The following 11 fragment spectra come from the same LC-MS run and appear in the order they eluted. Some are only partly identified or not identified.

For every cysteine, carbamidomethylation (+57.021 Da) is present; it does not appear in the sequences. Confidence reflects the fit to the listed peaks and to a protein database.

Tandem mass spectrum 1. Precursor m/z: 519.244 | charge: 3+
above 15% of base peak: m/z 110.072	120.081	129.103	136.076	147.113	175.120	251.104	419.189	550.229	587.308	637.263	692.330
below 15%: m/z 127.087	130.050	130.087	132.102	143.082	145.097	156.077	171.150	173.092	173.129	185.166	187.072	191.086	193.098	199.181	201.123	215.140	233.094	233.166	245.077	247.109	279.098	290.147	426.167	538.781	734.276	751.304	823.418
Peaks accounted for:
ion	m/z
y1	175.120
y2	290.147
y3	419.189
y4	550.229
y5	637.263
y6	751.304
b6	692.330
y6-NH3	734.276
imm Y	136.076
Proposed sequence: IKDGYDLNSMEDR
Conf.: firm
Lower-ranked matches: none

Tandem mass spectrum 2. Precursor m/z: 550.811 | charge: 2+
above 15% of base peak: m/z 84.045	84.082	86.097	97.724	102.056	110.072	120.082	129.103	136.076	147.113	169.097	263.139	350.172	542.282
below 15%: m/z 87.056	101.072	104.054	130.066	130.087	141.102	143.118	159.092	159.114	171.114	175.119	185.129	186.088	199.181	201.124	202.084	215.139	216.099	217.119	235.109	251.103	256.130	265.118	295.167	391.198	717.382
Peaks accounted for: -
Proposed sequence: unknown

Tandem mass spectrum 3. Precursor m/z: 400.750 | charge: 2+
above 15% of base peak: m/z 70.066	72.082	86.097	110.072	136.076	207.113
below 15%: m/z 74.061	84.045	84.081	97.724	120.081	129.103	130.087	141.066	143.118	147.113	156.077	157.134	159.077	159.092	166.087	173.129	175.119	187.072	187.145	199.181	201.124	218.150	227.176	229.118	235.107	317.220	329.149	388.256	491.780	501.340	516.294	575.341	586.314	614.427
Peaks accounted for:
ion	m/z
y1	147.113
y3	388.256
y4	501.340
y5	614.427
b2	187.072
y1-H2O	129.103
y1-NH3	130.087
a2	159.077
imm Q-NH3	84.045
imm K-NH3	84.081
imm L/I	86.097
Proposed sequence: DALLQLK
Conf.: speculative
Lower-ranked matches: GELLIQK [speculative]
The fragments do not clearly separate these candidates.

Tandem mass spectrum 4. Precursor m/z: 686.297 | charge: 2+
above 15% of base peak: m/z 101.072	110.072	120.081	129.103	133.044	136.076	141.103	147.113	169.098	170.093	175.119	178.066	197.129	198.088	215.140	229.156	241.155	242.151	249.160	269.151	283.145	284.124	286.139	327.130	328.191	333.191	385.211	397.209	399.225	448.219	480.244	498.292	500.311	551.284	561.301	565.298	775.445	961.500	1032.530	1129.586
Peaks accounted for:
ion	m/z
y1	147.113
y2	333.191
y3	448.219
y4	561.301
y1-H2O	129.103
a1	133.044
imm Y	136.076
Proposed sequence: CCGVNGYLDWK
Conf.: fair
Lower-ranked matches: none

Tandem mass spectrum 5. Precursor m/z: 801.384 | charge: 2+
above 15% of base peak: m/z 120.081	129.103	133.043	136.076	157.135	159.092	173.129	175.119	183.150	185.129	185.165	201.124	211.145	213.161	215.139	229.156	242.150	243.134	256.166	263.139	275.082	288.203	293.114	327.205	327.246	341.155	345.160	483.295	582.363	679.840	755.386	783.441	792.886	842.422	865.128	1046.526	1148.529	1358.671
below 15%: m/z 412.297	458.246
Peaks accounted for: -
Proposed sequence: no confident match

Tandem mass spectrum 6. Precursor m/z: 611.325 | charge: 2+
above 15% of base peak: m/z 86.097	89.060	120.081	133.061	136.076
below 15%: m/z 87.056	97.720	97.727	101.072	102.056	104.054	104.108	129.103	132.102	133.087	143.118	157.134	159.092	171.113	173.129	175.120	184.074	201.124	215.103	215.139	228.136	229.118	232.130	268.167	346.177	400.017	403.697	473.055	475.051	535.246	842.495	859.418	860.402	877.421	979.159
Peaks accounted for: -
Proposed sequence: unidentified

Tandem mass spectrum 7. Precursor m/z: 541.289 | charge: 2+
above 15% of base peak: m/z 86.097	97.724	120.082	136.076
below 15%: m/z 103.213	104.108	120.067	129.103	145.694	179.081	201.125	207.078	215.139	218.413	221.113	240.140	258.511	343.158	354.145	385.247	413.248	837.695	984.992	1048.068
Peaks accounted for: -
Proposed sequence: no reliable match

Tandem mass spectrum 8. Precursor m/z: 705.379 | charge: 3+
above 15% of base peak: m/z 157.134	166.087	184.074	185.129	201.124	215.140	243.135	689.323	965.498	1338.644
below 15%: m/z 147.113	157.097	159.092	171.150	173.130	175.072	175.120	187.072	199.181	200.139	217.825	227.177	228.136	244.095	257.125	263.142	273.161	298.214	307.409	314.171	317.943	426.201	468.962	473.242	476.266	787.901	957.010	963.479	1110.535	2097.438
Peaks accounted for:
ion	m/z
y1	147.113
y4	476.266
y8	963.479
y9	1110.535
y11	1338.644
y13++	787.901
y16++	965.498
b2	185.129
b3	298.214
a2	157.134
int(SL-CO)	173.130
int(LL-CO)	199.181
int(SL)	201.124
int(LE-CO)	215.140
int(LL)	227.177
int(LE)	243.135
Proposed sequence: ALLELVHDIFEEQTSLEK
Conf.: good
Lower-ranked matches: none

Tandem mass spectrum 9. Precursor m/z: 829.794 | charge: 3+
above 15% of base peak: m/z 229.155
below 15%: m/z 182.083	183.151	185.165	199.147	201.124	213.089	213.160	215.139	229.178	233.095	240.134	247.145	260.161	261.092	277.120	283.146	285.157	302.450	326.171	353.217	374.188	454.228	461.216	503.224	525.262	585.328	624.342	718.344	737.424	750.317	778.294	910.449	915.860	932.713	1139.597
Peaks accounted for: -
Proposed sequence: unassigned

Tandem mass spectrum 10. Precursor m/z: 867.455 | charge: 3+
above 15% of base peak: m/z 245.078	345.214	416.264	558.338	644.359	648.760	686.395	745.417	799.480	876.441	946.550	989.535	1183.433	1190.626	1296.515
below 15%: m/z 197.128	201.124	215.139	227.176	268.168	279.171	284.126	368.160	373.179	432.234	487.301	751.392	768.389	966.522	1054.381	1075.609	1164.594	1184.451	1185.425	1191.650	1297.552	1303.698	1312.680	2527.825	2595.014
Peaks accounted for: -
Proposed sequence: not identified
A peptide near this m/z would explain some peaks: RCNTEDYDELIDEFIQAALQR, 3+, precursor 867.08. Ions: y3 416.264, y4 487.301, y5 558.338, y6 686.395, y7 799.480, y8 946.550, b9 1183.433, b10 1296.515, y11 1303.698

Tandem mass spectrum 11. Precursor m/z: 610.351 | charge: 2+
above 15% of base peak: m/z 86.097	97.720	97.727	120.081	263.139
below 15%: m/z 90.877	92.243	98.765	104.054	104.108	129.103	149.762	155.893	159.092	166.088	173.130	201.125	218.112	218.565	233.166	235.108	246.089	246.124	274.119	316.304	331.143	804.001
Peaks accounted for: -
Proposed sequence: unknown

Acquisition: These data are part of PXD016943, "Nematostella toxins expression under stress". The sample was taken from Nematostella vectensis. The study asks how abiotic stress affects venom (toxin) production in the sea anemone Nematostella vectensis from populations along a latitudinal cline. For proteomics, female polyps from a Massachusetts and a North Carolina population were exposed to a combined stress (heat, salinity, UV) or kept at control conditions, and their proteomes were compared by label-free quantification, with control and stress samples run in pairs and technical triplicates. Sample details: material: whole polyps (3 females pooled); strain: North Carolina population; treatment: control (20 °C, normal conditions). Proteins were digested with trypsin. Setup: Q Exactive, HCD.